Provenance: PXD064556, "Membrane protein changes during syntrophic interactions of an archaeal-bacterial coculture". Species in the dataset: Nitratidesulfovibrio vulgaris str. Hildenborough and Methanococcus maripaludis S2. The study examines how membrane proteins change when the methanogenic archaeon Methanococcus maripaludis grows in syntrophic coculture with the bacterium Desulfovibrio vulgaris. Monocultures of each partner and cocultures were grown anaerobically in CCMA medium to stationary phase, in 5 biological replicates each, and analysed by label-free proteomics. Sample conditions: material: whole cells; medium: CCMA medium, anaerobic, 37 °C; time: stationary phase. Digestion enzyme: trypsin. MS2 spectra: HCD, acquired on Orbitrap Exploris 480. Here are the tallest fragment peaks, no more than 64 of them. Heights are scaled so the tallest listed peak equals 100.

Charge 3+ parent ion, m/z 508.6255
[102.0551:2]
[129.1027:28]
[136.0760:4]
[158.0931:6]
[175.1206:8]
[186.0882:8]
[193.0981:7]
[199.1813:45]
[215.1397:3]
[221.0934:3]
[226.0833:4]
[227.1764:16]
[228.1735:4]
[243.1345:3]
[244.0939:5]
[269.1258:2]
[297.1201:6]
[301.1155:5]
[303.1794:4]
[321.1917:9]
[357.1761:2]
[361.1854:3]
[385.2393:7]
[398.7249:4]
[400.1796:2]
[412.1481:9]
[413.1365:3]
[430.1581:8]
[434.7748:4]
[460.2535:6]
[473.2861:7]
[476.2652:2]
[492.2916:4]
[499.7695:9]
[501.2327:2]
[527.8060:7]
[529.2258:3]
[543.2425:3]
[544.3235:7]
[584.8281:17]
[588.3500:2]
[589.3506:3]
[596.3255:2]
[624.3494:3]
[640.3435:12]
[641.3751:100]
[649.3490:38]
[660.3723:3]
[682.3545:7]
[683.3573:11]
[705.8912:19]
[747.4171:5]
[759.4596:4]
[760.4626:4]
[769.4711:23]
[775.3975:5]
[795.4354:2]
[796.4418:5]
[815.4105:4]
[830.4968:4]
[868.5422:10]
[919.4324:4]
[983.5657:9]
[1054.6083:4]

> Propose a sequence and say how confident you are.
LLENADVKPAGLGAR (firm, 99%)

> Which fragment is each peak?
ion	m/z
y1	175.1206
y3	303.1794
y5	473.2861
y6	544.3235
y7	641.3751
y7 2+	321.1917
y8	769.4711
y8 2+	385.2393
y9	868.5422
y9 2+	434.7748
y10	983.5657
y10 2+	492.2916
y11	1054.6083
y11 2+	527.8060
y12 2+	584.8281
y13 2+	649.3490
y14 2+	705.8912
b2	227.1764
y1-NH3	158.0931
y7-NH3	624.3494
y13-H2O 2+	640.3435
a2	199.1813
NA internal	186.0882
LE-CO internal	215.1397
EN-H2O internal	226.0833
VK internal	228.1735
LE internal	243.1345
EN internal	244.0939
NAD internal	301.1155
LEN internal	357.1761
ENAD internal	430.1581
imm. E	102.0551

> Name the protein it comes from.
aminomethyltransferase (gcvT, Q72BF2, Nitratidesulfovibrio vulgaris), residues 212 to 226.

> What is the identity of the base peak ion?
It is y7 at m/z 641.3751: the last 7 residues (PAGLGAR), charge 1+.